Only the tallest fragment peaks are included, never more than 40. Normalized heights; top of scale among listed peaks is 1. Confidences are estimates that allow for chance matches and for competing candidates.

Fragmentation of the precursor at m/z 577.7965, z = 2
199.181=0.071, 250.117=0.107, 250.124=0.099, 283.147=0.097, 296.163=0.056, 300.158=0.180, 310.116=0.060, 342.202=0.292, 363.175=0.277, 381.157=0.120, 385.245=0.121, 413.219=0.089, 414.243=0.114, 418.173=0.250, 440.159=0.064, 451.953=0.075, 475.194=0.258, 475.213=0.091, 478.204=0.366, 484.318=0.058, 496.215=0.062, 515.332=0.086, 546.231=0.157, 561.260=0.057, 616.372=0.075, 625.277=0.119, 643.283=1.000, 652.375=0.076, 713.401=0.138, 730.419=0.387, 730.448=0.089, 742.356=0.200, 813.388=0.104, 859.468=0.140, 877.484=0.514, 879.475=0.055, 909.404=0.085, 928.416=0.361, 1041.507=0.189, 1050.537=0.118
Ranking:
* ILDAVPAGHDF (almost certain, 99%)
Modified residues: none; Monoisotopic mass: 1153.5768 Da; Matched intensity: 57%; Bond coverage: 8 of 10; Species: Escherichia coli; Observed mass: 1153.578 Da; Stretches of unproven order: H9-F11
Ion assignments:
  199.181 a2
  300.158 internal LDA
  310.116 internal GHD
  342.202 b3
  363.175 internal PAGH
  418.173 y3
  475.194 y4
  478.204 internal PAGHD
  546.231 y5
  625.277 y6-H2O
  643.283 y6
  742.356 y7
  813.388 y8
  928.416 y9
  1041.507 y10

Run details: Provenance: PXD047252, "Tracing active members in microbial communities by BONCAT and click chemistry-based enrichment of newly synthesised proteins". Species listed for the study: Saccharomyces cerevisiae and Escherichia coli str. K-12 substr. W3110. The study develops a workflow to enrich newly synthesised proteins labelled by BONCAT (azidohomoalanine) using click chemistry and streptavidin affinity capture for metaproteomics. It was tested on a mixture of AHA-labelled E. coli shifted from glucose to lactose and unlabelled yeast. It was then applied to a laboratory biogas reactor community shifted from glucose to ethanol. The sample: extract: newly synthesised protein eluate (amino acid-blocked streptavidin beads). Digestion of the proteins employed trypsin. Run on Bruker Daltonics timsTOF series.